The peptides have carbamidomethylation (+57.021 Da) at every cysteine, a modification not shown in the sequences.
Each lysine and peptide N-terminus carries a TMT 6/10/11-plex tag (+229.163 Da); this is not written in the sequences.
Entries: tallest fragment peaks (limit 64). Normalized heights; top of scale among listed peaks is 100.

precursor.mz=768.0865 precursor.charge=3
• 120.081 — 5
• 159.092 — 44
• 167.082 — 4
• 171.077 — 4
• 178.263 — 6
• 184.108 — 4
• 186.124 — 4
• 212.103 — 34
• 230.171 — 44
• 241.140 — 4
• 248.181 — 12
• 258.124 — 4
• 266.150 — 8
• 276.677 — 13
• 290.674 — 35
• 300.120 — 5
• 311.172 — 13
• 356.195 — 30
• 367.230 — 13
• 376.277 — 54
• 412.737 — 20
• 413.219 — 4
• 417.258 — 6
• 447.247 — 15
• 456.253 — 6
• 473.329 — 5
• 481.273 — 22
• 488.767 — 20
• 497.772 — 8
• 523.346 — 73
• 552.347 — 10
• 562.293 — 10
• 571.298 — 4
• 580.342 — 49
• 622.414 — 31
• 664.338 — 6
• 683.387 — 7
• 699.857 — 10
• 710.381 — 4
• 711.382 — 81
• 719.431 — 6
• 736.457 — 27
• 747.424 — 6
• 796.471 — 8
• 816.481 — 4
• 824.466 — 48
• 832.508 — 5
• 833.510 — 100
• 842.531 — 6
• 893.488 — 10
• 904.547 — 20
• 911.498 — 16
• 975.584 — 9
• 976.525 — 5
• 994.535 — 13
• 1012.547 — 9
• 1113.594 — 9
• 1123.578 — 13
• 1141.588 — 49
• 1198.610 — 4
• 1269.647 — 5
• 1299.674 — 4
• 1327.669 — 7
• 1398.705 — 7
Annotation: y1 376.277 | y2 523.346 | y3 622.414 | y4 736.457 | y5 833.510 | y5^2+ 417.258 | y6 904.547 | y7 975.584 | b1 367.230 | b2 481.273 | b2^2+ 241.140 | b3 580.342 | b3^2+ 290.674 | b4 711.382 | b4^2+ 356.195 | b5 824.466 | b5^2+ 412.737 | b6 911.498 | b6^2+ 456.253 | b7 1012.547 | b8 1141.588 | b8^2+ 571.298 | b9 1327.669 | b9^2+ 664.338 | b10 1398.705 | b10^2+ 699.857 | y4-NH3 719.431 | y5-NH3 816.481 | b6-H2O 893.488 | b6-H2O^2+ 447.247 | b7-H2O 994.535 | b7-H2O^2+ 497.772 | b8-H2O 1123.578 | b8-H2O^2+ 562.293 | a3 552.347 | a4 683.387 | a5 796.471 | a8 1113.594 | a9 1299.674 | PN-CO internal 184.108 | PN internal 212.103 | WA internal 258.124 | PNV internal 311.172 | imm. F 120.081 | imm. W 159.092 | cleaved tag 230.171
Interpretation: HNVMISTEWAAPNVFK 99%
Molecular formula: C100[13C]8H166N24[15N]2O27S
Mass error: +1.4 ppm
Share of listed intensity explained: 89%
Cleavages seen: 15 of 15
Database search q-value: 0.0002
Measured neutral mass: 2301.238 Da
Order not fixed by the main ion series: none

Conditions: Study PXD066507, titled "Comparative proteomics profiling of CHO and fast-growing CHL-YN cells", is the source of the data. This one is from Cricetulus griseus. Conditions of this sample: tmt channels: CHO-K1-IgG cells, CHL-YN-IgG cells, lung tissue (triplicates); fraction: 12. Proteins were cut into peptides with trypsin. Instrument: Orbitrap Fusion Lumos, HCD.